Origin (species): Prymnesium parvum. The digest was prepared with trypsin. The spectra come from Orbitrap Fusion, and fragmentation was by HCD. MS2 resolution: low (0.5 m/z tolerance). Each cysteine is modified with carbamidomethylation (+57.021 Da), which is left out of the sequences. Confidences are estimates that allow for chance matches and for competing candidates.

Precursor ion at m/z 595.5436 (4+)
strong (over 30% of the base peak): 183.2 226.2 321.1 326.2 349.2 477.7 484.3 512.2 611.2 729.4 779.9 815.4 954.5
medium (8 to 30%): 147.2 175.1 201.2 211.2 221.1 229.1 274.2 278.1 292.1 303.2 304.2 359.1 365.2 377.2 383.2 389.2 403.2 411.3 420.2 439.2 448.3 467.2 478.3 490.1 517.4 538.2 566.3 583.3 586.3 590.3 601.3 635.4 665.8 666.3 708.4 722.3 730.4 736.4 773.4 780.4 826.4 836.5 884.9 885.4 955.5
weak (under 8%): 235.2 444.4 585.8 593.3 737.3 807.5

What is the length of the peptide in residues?
Length: 21 residues.

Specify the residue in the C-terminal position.
K, that is, lysine.

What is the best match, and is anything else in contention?
YGGAYVPIDLCTDPKPDVDRK
Probability correct: 99%

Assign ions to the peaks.
147.2 y1
303.2 y2
517.4 y4
729.4 y6
365.2 y6++
954.5 y8
477.7 y8++
586.3 y10++
665.8 y11++
444.4 y11+++
722.3 y12++
779.9 y13++
836.5 y14++
884.9 y15++
221.1 b2
278.1 b3
349.2 b4
512.2 b5
611.2 b6
708.4 b7
593.3 b6-H2O
321.1 a4
730.4 y6 isotope
955.5 y8 isotope